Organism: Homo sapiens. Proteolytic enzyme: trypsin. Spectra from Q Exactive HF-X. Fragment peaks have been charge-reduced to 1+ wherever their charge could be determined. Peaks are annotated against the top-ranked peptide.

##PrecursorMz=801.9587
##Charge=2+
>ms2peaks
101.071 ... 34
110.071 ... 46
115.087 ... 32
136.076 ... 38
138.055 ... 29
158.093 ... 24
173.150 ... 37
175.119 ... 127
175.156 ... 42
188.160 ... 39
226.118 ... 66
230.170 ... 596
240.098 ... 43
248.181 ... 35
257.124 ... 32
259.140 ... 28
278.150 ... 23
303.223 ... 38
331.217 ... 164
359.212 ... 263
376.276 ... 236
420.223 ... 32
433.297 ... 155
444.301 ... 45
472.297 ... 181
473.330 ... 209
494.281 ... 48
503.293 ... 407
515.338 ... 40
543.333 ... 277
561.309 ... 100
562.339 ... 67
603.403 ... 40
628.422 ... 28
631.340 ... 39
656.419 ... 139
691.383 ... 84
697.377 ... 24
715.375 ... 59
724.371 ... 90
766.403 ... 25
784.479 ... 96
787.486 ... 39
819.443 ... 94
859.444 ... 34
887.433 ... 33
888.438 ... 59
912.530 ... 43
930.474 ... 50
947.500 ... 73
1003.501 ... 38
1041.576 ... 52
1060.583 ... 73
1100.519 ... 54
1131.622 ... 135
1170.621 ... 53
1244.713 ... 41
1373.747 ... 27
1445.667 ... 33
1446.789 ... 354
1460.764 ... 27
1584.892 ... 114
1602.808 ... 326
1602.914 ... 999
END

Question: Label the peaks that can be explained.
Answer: y1 = 376.276, y2 = 433.297, y3 = 562.339, y4 = 691.383, y5 = 819.443, y6 = 947.500, y7 = 1060.583, y8 = 1131.622, y9 = 1244.713, b1 = 359.212, b2 = 472.297, b3 = 543.333, b4 = 656.419, b5 = 784.479, b6 = 912.530, b7 = 1041.576, b8 = 1170.621, y6-NH3 = 930.474, a1 = 331.217, a2 = 444.301, a3 = 515.338, a4 = 628.422, precursor = 1602.914, immonium Q = 101.071, cleaved tag = 230.170

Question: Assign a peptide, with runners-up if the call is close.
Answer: {"(tmt)-ELALQQEEGK(tmt)": "99%"}

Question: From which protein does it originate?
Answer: Mitochondrial chaperone BCS1 (BCS1L, Q9Y276), residues 156 to 165.